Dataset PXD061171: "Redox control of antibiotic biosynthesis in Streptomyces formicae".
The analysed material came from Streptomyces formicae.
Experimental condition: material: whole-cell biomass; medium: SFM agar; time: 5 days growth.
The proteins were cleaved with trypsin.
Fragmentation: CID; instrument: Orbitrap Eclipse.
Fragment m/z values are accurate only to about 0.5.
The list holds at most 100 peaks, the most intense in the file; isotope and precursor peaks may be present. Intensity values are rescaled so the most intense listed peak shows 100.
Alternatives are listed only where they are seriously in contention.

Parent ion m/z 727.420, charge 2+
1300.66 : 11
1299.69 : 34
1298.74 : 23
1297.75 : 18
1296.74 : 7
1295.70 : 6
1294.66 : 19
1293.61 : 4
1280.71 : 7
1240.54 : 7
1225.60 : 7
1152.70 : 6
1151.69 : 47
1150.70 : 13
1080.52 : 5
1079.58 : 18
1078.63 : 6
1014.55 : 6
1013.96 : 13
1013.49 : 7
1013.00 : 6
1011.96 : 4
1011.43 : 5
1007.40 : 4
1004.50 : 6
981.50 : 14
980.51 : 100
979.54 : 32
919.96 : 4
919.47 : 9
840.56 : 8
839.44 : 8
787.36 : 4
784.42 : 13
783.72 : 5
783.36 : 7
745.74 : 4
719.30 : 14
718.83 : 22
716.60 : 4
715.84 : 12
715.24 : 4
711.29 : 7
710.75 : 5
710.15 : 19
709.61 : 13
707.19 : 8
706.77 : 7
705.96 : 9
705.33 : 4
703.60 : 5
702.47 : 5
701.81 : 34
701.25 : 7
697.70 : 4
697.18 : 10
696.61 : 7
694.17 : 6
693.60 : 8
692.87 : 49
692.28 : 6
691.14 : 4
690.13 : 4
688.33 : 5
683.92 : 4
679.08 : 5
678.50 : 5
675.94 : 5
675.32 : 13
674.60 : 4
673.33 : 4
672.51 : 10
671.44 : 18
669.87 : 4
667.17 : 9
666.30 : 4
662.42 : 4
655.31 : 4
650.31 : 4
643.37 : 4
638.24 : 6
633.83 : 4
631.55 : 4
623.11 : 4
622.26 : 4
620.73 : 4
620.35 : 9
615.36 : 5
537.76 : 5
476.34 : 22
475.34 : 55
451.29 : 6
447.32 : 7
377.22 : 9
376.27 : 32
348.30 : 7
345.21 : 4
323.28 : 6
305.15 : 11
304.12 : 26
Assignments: 304.12: y2 +ER, 615.36: y5 +PVD, 783.36: y7 +PA, 979.54: y9 +PV, 1078.63: y10 +V, 376.27: b1 +[+304.2071]-A, 475.34: b2 +V, 671.44: b4 +PV, 839.44: b6 +PA, 1150.70: b9 +PVD, 348.30: a1, 447.32: a2, 643.37: a4, 377.22: b1 iso1, 476.34: b2 iso1, 672.51: b4 iso1
Match: [+304.2071]-AVPVPAPVDER
Est. probability: 95%
Cleavages seen: 5 of 10; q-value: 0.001; Taxon: Streptomyces formicae; Order taken from the database: P3-V4, P5-A6, P7-D9, E10-R11